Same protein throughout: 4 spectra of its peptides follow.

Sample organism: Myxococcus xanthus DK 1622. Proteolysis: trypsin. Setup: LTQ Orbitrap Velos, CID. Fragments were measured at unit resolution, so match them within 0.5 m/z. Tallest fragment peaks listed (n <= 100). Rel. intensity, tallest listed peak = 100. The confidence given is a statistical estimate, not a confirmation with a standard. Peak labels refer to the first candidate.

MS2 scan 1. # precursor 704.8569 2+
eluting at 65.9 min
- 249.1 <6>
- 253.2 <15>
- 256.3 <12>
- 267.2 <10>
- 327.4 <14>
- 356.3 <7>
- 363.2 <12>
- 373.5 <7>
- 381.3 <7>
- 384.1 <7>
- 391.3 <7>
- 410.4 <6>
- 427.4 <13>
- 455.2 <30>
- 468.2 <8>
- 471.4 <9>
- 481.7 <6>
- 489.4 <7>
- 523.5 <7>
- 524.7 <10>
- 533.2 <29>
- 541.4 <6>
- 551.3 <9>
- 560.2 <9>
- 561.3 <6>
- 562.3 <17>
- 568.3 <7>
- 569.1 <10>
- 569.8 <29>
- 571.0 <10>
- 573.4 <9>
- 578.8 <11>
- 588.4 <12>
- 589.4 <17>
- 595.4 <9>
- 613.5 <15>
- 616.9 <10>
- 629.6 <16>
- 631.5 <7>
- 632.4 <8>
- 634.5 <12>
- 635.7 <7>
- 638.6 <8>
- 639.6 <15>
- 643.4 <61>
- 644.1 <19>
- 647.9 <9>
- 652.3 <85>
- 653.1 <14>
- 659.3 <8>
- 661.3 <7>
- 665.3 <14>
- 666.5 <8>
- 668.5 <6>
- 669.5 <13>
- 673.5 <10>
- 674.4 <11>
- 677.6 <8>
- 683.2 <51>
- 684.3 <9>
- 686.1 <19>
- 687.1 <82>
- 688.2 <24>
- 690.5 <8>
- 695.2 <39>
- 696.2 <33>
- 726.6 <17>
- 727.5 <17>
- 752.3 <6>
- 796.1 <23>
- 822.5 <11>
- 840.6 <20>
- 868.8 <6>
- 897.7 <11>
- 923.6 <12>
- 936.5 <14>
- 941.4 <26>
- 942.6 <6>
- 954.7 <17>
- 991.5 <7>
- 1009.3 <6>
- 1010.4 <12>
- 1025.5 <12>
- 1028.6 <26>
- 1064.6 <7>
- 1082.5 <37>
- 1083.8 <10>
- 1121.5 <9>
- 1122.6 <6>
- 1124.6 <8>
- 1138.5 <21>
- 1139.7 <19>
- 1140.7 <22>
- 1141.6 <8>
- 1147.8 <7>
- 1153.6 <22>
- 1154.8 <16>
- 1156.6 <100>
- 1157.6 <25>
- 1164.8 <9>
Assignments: 1156.6 = b13, 683.2 = y6, 1082.5 = y11, 455.2 = b6, 941.4 = b11, 1028.6 = b12, 1157.6 = b13 M+1, 1153.6 = y12, 1138.5 = b13-18, 840.6 = b10, 726.6 = b9, 1154.8 = y12 M+1, 253.2 = y2, 613.5 = b8, 665.3 = y6-18, 327.4 = b4, 256.3 = b3, 923.6 = b11-18, 363.2 = y3-18, 1025.5 = y10, 822.5 = b10-18, 569.1 = y5, 595.4 = b8-18, 684.3 = y6 M+1, 468.2 = y4, 666.5 = y6-18 M+1, 1064.6 = y11-18, 356.3 = a5, 381.3 = y3, 384.1 = b5, 942.6 = b11 M+1
Assignment: LAAAGAGTLNTSQFS
Estimated probability: 0.99

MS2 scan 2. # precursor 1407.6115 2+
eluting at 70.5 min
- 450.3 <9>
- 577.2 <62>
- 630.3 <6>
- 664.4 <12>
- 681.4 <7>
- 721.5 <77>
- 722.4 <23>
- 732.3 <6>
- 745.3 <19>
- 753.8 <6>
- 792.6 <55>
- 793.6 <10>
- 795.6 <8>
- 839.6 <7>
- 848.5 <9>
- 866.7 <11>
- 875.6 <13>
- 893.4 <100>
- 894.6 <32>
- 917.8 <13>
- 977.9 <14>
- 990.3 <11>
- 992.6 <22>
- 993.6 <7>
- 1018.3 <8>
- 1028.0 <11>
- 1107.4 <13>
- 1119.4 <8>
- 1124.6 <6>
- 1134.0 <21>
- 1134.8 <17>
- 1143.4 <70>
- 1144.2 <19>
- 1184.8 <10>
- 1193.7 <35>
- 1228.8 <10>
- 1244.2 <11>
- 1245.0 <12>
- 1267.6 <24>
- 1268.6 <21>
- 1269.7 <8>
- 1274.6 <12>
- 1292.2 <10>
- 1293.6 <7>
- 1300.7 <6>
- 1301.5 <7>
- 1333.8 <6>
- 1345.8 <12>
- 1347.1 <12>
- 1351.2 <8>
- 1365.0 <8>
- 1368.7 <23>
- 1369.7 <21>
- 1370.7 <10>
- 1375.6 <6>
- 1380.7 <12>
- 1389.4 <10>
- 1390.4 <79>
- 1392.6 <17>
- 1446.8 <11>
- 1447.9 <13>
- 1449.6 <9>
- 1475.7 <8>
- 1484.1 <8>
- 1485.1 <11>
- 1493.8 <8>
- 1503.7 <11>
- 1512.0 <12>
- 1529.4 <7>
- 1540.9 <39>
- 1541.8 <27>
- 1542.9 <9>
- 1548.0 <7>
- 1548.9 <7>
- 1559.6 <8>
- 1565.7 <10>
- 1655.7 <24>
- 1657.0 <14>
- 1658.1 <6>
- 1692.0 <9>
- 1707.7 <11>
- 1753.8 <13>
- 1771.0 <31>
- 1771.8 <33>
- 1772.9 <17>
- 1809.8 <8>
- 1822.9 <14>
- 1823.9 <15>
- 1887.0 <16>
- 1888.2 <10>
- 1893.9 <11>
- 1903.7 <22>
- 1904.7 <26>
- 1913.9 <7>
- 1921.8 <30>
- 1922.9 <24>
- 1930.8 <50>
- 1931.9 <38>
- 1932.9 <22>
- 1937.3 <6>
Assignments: 893.4 = y9, 721.5 = y7, 1143.4 = y22^2+, 577.2 = y5, 792.6 = y8, 1930.8 = y18, 1540.9 = y15, 1931.9 = y18 M+1, 1193.7 = y23^2+, 1771.8 = y17 M+1, 894.6 = y9 M+1, 1771.0 = y17, 1921.8 = b18, 1541.8 = y15 M+1, 1904.7 = b18-18 M+1, 1655.7 = y16, 1922.9 = b18 M+1, 1267.6 = y12, 1368.7 = y13, 722.4 = y7 M+1, 992.6 = y10, 1903.7 = b18-18, 1268.6 = y12 M+1, 1369.7 = y13 M+1, 1823.9 = b17 M+1, 1822.9 = b17, 875.6 = y9-18, 1753.8 = y17-17, 1107.4 = y11, 664.4 = y6, 1274.6 = b12, 1244.2 = y24^2+, 1446.8 = b14, 866.7 = b9-18, 1707.7 = b16, 793.6 = y8 M+1, 1351.2 = y26^2+, 795.6 = b8-18, 1913.9 = y18-17, 993.6 = y10 M+1, 1300.7 = y25^2+
Assignment: LTITTPDAAC(cam)DDGDTC(cam)DVTAGSPTFGR
Estimated probability: 0.99

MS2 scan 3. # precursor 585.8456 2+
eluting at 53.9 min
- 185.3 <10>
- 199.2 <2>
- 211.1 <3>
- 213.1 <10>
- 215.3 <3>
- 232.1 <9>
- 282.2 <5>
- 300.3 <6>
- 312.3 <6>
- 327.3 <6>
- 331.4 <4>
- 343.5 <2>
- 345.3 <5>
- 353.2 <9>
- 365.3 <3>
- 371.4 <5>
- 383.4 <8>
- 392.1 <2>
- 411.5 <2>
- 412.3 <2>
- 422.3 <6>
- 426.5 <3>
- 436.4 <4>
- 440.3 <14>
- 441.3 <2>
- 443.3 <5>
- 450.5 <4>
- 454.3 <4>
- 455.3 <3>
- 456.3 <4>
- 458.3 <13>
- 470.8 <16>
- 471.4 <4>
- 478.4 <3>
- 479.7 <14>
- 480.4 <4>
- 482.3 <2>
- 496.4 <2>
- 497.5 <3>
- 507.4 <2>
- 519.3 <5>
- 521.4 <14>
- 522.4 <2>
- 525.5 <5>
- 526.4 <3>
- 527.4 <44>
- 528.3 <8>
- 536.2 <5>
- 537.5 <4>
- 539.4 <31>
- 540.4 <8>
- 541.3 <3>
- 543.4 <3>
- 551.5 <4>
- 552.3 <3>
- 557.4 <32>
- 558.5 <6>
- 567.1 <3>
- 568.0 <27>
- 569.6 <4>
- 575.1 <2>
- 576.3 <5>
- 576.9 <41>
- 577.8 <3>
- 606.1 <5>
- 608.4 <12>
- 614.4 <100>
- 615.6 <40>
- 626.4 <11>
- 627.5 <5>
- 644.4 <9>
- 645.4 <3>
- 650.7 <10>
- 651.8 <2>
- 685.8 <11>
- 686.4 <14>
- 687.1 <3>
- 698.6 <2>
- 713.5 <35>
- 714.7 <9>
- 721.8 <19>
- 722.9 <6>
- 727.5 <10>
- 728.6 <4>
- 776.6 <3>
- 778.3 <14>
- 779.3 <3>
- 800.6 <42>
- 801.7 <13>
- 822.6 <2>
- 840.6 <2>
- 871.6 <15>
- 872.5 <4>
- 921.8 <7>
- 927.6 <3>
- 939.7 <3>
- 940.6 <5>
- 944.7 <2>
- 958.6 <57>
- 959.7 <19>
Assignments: 614.4 = y6, 958.6 = y10, 527.4 = y5, 800.6 = y8, 576.9 = p-18^2+, 615.6 = y6 M+1, 713.5 = y7, 557.4 = b6, 539.4 = b6-18, 959.7 = y10 M+1, 871.6 = y9, 479.7 = y10^2+, 440.3 = b5-18, 458.3 = b5, 801.7 = y8 M+1, 626.4 = b7-18, 213.1 = b2, 185.3 = a2, 353.2 = b4-18, 644.4 = b7, 714.7 = y7 M+1, 232.1 = y2, 540.4 = b6-18 M+1, 528.3 = y5 M+1, 558.5 = b6 M+1, 300.3 = b3, 627.5 = b7-18 M+1, 282.2 = b3-18, 940.6 = y10-18, 872.5 = y9 M+1, 645.4 = b7 M+1, 939.7 = b10, 840.6 = b9, 412.3 = y4-18, 441.3 = b5-18 M+1, 822.6 = b9-18
Assignment: VLSASVSPVVGR
Estimated probability: 0.99

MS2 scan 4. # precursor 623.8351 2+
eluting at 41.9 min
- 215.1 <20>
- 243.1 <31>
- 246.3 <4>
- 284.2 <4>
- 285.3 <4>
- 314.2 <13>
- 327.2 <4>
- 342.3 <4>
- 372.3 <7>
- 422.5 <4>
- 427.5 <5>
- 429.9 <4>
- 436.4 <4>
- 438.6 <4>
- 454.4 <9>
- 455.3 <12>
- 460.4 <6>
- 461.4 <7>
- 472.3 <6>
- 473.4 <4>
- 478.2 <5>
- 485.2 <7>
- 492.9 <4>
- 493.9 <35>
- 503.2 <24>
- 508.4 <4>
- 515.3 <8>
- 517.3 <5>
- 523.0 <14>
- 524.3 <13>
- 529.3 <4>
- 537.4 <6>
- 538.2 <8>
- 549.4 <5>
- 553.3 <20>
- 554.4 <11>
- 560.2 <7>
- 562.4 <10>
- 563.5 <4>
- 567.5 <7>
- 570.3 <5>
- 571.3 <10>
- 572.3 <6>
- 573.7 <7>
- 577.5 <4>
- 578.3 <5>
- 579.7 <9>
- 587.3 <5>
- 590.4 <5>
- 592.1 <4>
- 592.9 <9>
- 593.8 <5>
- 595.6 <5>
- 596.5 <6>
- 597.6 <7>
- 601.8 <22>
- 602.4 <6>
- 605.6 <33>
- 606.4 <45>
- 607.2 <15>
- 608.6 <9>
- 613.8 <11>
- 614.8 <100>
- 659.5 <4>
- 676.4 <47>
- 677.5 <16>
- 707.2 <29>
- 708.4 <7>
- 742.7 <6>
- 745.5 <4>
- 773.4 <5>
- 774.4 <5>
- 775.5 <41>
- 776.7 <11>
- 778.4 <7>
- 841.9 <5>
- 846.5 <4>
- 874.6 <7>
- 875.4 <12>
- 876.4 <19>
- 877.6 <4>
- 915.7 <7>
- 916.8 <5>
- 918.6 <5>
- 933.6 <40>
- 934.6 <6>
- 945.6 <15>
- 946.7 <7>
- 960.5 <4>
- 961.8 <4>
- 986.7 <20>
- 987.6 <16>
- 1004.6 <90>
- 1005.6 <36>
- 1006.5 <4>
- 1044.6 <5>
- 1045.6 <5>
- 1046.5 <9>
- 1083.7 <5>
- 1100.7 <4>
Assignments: 614.8 = p-18^2+, 1004.6 = y10, 676.4 = y6, 775.5 = y7, 933.6 = y9, 1005.6 = y10 M+1, 243.1 = b2, 215.1 = a2, 553.3 = b6-18, 876.4 = y8, 677.5 = y6 M+1, 314.2 = b3, 455.3 = b5-17, 776.7 = y7 M+1, 562.4 = y5, 571.3 = b6, 454.4 = b5-18, 461.4 = y4, 472.3 = b5, 934.6 = y9 M+1, 1100.7 = b11, 877.6 = y8 M+1, 246.3 = y2, 563.5 = y5 M+1
Assignment: LEAGTVNTNTVK
Estimated probability: 0.99

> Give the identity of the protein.
Lipoprotein (MXAN_7039, Q1CWS1).

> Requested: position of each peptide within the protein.
LEAGTVNTNTVK (119-130), LTITTPDAACDDGDTCDVTAGSPTFGR (675-701), LAAAGAGTLNTSQFS (801-815), VLSASVSPVVGR (827-838).

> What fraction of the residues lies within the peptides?
The peptides cover 66 of the 1015 residues, i.e. 7%.